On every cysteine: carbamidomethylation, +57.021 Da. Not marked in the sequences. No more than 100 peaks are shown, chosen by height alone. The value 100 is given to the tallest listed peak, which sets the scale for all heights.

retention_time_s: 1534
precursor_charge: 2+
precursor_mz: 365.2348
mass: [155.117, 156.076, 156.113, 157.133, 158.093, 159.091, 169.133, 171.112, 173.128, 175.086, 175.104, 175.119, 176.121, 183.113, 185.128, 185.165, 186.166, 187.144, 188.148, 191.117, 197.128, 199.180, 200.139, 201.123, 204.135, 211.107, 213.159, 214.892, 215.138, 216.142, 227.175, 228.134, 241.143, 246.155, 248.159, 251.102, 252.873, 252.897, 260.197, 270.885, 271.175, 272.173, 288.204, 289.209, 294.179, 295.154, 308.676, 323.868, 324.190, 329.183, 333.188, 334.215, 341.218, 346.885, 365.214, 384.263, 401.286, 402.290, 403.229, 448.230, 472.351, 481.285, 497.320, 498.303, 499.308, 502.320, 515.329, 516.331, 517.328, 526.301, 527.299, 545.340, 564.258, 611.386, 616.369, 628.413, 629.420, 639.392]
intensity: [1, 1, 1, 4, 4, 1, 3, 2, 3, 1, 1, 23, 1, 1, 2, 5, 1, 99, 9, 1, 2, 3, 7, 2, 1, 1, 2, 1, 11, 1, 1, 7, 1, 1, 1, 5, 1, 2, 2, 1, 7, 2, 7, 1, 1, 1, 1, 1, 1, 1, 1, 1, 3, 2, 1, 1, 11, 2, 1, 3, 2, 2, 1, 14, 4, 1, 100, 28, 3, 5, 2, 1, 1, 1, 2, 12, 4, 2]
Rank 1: TLGGLLR
Chance of being right: 95%
Elemental formula: C32H60N10O9 | Calculated mass: 728.4545 Da | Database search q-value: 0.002 | Measured neutral mass: 728.455 Da | Order not shown by the fragments: none
Peak identities: 158.093: y1-NH3+, 171.112: int LG, 175.119: y1+, 176.121: y1+ M+1, 187.144: a2+, 188.148: a2+ M+1, 197.128: b2-H2O+, 199.180: int LL-CO, 215.138: b2+, 216.142: b2+ M+1, 227.175: int LL, 228.134: int LGG, 271.175: y2-NH3+, 288.204: y2+, 289.209: y2+ M+1, 329.183: b4+, 341.218: int LGGL, 384.263: y3-NH3+, 401.286: y3+, 402.290: y3+ M+1, 498.303: y5-NH3+, 499.308: y5-NH3+ M+1, 515.329: y5+, 516.331: y5+ M+1, 611.386: y6-NH3+, 628.413: y6+, 629.420: y6+ M+1

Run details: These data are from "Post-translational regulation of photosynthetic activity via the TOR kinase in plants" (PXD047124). Sample: Nicotiana benthamiana. Sample conditions: material: leaf; treatment: biotin labelling; time: 30 min; extract: streptavidin enrichment of biotinylated proteins. Digestion: trypsin. Fragmentation: HCD; instrument: Q Exactive.